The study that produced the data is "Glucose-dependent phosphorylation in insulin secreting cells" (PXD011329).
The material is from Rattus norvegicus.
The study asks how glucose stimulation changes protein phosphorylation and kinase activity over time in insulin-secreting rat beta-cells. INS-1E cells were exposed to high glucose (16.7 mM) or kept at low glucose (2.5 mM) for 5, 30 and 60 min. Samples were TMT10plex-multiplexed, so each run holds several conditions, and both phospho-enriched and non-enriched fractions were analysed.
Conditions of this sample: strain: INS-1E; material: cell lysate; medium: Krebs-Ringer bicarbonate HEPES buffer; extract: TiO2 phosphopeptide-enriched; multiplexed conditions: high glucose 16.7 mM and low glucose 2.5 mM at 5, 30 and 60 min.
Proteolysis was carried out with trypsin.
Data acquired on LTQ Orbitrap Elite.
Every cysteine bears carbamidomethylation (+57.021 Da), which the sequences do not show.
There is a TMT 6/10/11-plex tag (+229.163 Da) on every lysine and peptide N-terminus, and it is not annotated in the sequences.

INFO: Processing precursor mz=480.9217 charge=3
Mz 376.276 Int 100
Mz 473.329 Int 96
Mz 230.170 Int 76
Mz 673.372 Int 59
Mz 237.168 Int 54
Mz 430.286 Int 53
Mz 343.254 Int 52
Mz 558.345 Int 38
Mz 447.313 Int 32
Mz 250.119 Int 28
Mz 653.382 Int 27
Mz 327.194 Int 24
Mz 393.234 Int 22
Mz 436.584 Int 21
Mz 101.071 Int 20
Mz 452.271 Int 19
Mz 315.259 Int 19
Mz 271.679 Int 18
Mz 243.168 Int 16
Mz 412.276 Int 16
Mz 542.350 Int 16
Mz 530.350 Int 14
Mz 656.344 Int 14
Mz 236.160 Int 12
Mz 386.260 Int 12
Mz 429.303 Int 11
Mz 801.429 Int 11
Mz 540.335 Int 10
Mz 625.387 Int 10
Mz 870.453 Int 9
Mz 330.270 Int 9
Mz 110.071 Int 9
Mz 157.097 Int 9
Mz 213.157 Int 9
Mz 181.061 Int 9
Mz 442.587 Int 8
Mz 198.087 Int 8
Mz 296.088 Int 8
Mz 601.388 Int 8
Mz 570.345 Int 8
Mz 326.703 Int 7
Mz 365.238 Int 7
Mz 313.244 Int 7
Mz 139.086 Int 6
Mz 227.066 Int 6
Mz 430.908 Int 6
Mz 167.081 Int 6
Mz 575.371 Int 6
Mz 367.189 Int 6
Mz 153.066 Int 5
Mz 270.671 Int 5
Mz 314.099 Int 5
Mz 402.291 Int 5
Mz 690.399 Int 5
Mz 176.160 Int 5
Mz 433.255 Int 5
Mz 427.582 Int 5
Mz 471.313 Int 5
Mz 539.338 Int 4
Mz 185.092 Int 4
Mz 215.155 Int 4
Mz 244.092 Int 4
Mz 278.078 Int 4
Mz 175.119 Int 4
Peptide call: ISQDQS[Phospho]PK - high
Modifications: phosphorylation on S6; Elemental formula: C53[13C]8H104N13[15N]2O22P; Monoisotopic mass: 1439.7427 Da; Mass error: +0.4 ppm; Matched intensity: 61%; Backbone bonds with an ion: 7 of 7; Taxon: Rattus norvegicus; Observed mass: 1439.743 Da; Order not shown by the fragments: none
Ions assigned: 376.276 y1; 473.329 y2; 237.168 y2^2; 343.254 b1; 430.286 b2; 558.345 b3; 673.372 b4; 801.429 b5; 542.350 y3-H3PO4; 271.679 y3-H3PO4^2; 412.276 b2-H2O; 540.335 b3-H2O; 656.344 b4-NH3; 870.453 b6-H3PO4; 315.259 a1; 402.291 a2; 530.350 a3; 244.092 internal QD; 101.071 imm(Q); 230.170 tag ion